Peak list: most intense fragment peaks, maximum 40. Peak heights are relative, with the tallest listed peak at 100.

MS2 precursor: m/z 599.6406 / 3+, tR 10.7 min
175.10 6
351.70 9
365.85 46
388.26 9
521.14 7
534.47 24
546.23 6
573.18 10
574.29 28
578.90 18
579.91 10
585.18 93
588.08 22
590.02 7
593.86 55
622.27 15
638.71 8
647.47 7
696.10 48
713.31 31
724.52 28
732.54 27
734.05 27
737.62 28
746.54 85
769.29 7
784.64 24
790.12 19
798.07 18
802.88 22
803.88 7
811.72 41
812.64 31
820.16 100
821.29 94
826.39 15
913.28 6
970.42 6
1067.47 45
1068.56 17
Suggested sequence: (tmt)-TGWRPGSGFTNTMR
Posterior probability: 99%
Molecular formula: C75[13C]4H122N23[15N]O22S
Calculated mass: 1795.8991 Da
Mass error: +0.5 ppm
Matched intensity: 55%
Backbone bonds with an ion: 13 of 13
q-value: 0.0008
From protein: Pyruvate kinase PKM (PKM, P14618)
Position in protein: 513-526
Measured neutral mass: 1795.900 Da
Cleavage: one end was not made by the enzyme
Order not shown by the fragments: none
Labelled peaks: 746.54 b12(2+); 593.86 precursor-18(3+); 696.10 b11(2+); 365.85 b4(2+); 1067.47 y10; 811.72 b13(2+); 713.31 b4-17; 737.62 b12-18(2+); 574.29 b3; 734.05 y13(2+); 534.47 y10(2+); 588.08 b9(2+); 802.88 b13-18(2+); 1068.56 y10 iso1; 826.39 y7; 622.27 y5; 388.26 b2; 638.71 b10(2+); 769.29 y6; 521.14 y4; 913.28 y8; 175.10 y1; 970.42 y9; 546.23 a3

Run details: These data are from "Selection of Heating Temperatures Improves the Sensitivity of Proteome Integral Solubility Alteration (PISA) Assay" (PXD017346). Species sampled: Homo sapiens. The sample: material: cell line lysate. For digestion, trypsin was used. The mass spectrometer used was Orbitrap Fusion, with CID as the fragmentation method. Fragment masses are of low resolution, good to about 0.5 m/z.